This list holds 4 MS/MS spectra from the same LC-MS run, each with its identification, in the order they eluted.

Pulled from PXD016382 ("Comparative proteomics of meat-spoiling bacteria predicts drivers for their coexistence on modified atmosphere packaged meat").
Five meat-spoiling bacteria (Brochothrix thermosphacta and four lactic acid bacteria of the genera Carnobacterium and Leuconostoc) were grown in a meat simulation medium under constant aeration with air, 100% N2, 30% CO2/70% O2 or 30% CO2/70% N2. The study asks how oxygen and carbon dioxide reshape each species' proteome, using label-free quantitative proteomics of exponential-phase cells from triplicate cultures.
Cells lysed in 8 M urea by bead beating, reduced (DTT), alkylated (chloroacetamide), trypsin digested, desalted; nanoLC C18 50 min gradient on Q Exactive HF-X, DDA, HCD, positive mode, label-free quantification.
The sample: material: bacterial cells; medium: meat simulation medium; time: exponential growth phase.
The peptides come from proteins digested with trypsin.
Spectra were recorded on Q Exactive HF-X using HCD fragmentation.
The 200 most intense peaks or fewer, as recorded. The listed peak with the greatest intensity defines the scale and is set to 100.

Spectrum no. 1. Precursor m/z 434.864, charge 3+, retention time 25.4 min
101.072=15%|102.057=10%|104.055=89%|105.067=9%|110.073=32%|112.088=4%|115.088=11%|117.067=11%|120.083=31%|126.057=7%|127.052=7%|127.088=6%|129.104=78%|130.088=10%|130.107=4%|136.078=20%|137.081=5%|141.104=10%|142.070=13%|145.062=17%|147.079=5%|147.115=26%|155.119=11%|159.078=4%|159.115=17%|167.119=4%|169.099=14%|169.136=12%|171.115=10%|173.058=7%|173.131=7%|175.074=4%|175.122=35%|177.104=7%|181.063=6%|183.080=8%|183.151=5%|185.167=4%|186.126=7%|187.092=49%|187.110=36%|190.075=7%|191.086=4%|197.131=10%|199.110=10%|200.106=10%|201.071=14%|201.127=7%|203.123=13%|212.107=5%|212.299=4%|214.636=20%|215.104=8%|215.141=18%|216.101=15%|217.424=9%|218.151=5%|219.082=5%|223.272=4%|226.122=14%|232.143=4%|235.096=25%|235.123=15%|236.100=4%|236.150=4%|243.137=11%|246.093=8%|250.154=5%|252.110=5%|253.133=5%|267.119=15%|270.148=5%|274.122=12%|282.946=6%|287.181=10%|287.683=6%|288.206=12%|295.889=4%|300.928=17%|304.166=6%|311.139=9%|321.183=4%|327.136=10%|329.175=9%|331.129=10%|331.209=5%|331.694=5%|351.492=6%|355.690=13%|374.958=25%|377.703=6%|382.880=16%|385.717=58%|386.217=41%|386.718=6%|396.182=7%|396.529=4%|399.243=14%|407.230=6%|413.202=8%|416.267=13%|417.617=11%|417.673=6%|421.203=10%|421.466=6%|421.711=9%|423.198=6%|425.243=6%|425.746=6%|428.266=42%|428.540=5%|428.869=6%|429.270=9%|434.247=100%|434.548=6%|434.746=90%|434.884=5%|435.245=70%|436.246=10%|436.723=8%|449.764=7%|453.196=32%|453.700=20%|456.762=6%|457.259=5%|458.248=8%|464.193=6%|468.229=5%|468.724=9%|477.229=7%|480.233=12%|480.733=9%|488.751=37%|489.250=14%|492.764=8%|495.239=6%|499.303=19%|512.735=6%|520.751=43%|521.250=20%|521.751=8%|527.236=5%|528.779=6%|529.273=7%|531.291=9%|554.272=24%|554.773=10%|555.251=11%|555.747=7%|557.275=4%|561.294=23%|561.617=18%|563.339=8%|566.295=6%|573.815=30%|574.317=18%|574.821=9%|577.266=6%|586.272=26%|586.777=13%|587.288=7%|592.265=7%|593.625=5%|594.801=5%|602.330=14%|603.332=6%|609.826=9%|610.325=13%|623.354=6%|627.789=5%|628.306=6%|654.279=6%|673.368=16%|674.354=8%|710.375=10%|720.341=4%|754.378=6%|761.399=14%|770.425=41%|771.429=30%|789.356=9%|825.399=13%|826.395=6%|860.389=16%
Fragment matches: 101.07 is immonium Q, 104.06 is immonium M, 112.09 is immonium R-NH3, 136.08 is immonium Y, 137.08 is immonium Y iso1, 175.12 is y1, 235.10 is a2, 236.10 is a2 iso1, 355.69 is y5²⁺, 413.20 is y6²⁺, 428.87 is precursor-H2O³⁺, 468.23 is y7-H2O²⁺, 468.72 is y7-NH3²⁺, 477.23 is y7²⁺, 488.75 is y8-CH4SO²⁺, 489.25 is y8-CH4SO²⁺ iso1, 520.75 is y8²⁺, 521.25 is y8²⁺ iso1, 521.75 is y8²⁺ iso2, 554.27 is y9-CH4SO²⁺, 554.77 is y9-CH4SO²⁺ iso1, 563.34 is y4, 577.27 is y9-H2O²⁺, 586.27 is y9²⁺, 586.78 is y9²⁺ iso1, 710.38 is y5, 761.40 is y6-CH4SO, 825.40 is y6
Assignment: MMSQDM[Oxidation]KPYR, 0.99
Intensity explained: 20% | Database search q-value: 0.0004 | Precursor neutral mass: 1301.570 Da

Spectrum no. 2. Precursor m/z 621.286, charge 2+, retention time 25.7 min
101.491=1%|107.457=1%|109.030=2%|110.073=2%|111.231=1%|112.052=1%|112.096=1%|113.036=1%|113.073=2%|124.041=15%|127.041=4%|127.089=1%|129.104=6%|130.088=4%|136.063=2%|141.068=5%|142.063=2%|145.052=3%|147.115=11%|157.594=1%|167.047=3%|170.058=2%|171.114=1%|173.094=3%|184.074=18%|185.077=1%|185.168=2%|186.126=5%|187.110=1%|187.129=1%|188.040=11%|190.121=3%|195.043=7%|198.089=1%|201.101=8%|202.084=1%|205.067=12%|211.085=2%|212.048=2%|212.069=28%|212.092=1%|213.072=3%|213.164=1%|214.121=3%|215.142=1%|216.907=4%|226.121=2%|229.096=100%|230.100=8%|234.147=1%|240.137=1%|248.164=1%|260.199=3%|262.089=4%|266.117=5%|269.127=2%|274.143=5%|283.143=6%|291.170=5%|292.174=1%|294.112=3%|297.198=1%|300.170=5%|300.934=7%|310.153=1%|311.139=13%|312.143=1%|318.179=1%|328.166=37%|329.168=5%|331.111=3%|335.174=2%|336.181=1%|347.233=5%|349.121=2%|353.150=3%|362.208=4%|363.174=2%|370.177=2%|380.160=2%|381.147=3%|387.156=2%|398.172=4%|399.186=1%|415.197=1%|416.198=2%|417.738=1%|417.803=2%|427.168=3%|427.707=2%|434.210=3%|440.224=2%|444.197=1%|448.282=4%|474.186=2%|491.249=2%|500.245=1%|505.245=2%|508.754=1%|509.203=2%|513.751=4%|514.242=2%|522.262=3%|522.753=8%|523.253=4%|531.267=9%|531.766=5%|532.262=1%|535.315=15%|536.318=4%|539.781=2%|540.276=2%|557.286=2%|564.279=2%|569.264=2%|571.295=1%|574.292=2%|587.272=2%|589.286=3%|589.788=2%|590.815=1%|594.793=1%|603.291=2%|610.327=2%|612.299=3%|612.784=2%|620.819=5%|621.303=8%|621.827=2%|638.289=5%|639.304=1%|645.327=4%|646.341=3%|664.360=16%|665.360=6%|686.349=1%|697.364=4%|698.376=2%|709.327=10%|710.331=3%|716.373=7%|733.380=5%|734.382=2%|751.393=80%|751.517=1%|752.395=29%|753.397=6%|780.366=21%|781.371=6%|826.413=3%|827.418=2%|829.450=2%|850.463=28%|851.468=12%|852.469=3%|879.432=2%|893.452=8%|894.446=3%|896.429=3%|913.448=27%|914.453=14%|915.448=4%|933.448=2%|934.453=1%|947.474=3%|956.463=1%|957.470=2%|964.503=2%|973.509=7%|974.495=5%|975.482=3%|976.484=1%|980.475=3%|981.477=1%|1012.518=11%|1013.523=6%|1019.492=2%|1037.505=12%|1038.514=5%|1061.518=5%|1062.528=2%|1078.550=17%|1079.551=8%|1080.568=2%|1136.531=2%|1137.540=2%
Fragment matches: 129.10 is y1-H2O, 130.09 is y1-NH3, 141.07 is b2-CH4SO, 147.12 is y1, 198.09 is b3-CH4SO, 205.07 is b2, 234.15 is y2, 262.09 is b3, 274.14 is y3-NH3, 291.17 is y3, 292.17 is y3 iso1, 311.14 is y6-NH3²⁺, 331.11 is b4-H2O, 349.12 is b4, 362.21 is y4, 444.20 is b5-H2O, 491.25 is y5, 574.29 is y6-CH4SO, 589.29 is precursor-CH4SO²⁺, 589.79 is precursor-CH4SO²⁺ iso1, 638.29 is y6, 645.33 is y7-CH4SO, 709.33 is y7, 710.33 is y7 iso1, 780.37 is y8, 781.37 is y8 iso1, 829.45 is y9-CH4SO, 893.45 is y9, 973.51 is y11-CH4SO, 980.48 is y10, 981.48 is y10 iso1, 1019.49 is y11-H2O, 1037.51 is y11, 1038.51 is y11 iso1
Assignment: GM[Oxidation]GSIAAM[Oxidation]EAGSK, 0.90
Intensity explained: 18% | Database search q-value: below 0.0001 | Precursor neutral mass: 1240.557 Da

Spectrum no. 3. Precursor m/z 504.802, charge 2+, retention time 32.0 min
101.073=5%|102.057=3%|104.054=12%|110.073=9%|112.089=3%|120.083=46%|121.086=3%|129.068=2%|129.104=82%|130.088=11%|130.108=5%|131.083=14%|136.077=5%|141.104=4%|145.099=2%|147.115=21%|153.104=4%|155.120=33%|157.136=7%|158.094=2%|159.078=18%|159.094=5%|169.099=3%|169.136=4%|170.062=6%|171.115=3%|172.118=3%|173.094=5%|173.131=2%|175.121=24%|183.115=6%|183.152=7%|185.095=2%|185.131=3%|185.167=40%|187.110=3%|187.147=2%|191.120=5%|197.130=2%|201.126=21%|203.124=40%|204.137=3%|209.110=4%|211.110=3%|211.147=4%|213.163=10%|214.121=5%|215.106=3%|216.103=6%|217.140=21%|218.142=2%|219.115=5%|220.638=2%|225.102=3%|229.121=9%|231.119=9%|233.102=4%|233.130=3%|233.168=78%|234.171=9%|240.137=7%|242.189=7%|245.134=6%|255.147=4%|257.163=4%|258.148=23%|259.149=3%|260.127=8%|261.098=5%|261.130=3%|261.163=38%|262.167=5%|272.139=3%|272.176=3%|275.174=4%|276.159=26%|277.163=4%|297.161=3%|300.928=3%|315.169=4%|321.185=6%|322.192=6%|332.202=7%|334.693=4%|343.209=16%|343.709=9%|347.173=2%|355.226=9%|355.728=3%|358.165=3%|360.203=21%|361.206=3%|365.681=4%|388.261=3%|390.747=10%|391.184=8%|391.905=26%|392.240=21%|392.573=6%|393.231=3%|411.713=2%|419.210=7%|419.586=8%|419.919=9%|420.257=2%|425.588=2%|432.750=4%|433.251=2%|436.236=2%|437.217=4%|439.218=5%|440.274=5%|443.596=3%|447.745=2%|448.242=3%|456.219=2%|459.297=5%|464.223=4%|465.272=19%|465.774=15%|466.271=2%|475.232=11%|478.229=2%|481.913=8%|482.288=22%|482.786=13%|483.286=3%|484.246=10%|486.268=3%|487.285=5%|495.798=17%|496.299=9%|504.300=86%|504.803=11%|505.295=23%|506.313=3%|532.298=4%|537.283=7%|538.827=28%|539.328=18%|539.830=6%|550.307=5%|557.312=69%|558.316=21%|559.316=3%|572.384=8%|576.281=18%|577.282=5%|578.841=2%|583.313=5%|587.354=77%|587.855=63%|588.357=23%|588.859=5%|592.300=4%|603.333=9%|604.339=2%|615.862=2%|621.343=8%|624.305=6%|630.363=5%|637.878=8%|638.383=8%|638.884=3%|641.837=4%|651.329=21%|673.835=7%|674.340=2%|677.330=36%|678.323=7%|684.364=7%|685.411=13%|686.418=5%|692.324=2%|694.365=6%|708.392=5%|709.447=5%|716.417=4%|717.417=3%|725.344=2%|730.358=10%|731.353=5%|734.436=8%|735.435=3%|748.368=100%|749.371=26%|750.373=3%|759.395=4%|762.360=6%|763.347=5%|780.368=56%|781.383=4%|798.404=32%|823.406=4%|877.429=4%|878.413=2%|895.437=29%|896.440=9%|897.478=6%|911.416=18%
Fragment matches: 101.07 is immonium Q, 102.06 is a1, 110.07 is immonium H, 129.10 is y1-H2O, 130.09 is y1-NH3, 130.11 is y1-H2O iso1, 147.12 is y1, 201.13 is a2, 211.11 is b2-H2O, 219.12 is b4²⁺, 229.12 is b2, 257.16 is y2-H2O, 258.15 is y2-NH3, 259.15 is y2-NH3 iso1, 275.17 is y2, 355.23 is y6²⁺, 355.73 is y6²⁺ iso1, 388.26 is y3, 390.75 is y7²⁺, 419.21 is b4-H2O, 437.22 is b4, 440.27 is y8²⁺, 459.30 is y4, 495.80 is precursor-H2O²⁺, 496.30 is precursor-H2O²⁺ iso1, 504.80 is precursor²⁺, 532.30 is b5-H2O, 550.31 is b5, 572.38 is y5, 603.33 is b6-H2O, 604.34 is b6-H2O iso1, 621.34 is b6, 709.45 is y6, 716.42 is b7-H2O, 717.42 is b7-H2O iso1, 734.44 is b7, 735.44 is b7 iso1
Assignment: EVAHLAIQK, 0.90
Intensity explained: 16% | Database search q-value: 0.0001 | Precursor neutral mass: 1007.589 Da
Probably mixed in: IFATTDANR, 2+, precursor 504.77. Ions: 175.12 is y1, 261.16 is b2, 332.20 is b3, 360.20 is y3, 433.25 is b4, 475.23 is y4, 576.28 is y5, 677.33 is y6, 748.37 is y7, 895.44 is y8

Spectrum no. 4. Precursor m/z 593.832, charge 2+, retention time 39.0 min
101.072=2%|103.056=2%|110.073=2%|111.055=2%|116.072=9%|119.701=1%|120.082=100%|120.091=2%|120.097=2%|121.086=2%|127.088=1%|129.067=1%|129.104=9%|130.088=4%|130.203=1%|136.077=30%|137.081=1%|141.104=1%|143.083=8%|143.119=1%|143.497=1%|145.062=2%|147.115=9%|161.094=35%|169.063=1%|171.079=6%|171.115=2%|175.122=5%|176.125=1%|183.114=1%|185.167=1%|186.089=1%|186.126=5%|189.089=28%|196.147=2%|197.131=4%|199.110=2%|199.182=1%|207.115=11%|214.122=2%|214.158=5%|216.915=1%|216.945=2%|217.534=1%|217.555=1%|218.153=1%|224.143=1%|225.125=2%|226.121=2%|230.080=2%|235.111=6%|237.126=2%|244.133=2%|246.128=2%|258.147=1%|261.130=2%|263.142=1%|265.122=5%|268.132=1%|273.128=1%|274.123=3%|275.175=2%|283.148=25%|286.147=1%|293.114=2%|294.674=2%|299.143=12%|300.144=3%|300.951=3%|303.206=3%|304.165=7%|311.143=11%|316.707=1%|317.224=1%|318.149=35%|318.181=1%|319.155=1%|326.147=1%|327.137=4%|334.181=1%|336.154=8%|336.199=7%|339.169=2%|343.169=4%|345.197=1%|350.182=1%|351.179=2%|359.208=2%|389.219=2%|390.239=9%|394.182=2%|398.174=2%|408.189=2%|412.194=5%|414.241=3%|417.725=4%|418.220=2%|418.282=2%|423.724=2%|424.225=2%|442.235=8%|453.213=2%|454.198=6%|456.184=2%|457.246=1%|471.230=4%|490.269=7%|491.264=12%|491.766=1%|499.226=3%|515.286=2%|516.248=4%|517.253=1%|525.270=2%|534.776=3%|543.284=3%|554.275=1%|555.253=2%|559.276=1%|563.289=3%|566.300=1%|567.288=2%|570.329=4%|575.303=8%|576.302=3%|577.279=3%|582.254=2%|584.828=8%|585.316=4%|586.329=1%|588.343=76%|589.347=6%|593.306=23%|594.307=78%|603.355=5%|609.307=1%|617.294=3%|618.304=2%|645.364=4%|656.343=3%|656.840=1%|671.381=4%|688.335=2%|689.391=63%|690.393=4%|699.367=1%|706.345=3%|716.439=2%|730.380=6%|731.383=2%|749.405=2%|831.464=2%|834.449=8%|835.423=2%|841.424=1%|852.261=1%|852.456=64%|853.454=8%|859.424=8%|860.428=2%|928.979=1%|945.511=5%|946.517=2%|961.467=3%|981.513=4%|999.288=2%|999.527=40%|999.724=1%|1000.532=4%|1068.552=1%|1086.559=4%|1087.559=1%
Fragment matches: 101.07 is a1, 129.10 is y1-H2O, 130.09 is y1-NH3, 147.12 is y1, 214.16 is a2, 224.14 is b2-H2O, 225.13 is b2-NH3, 258.15 is y2-NH3, 275.18 is y2, 339.17 is b3-NH3, 389.22 is y3, 453.21 is b4-H2O, 454.20 is b4-NH3, 471.23 is b4, 490.27 is y4, 566.30 is b5-H2O, 567.29 is b5-NH3, 584.83 is precursor-H2O²⁺, 585.32 is precursor-NH3²⁺, 586.33 is y5-NH3, 603.36 is y5, 716.44 is y6, 831.46 is y7, 945.51 is y8, 946.52 is y8 iso1
Assignment: QINDLITNQK, 0.90
Intensity explained: 8% | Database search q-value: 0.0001 | Precursor neutral mass: 1185.649 Da
Probably mixed in: TSFYTPTSGVK, 2+, precursor 594.31. Ions: 189.09 is b2, 303.21 is y3, 390.24 is y4, 499.23 is b4, 588.34 is y6, 689.39 is y7, 852.46 is y8, 999.53 is y9, 1086.56 is y10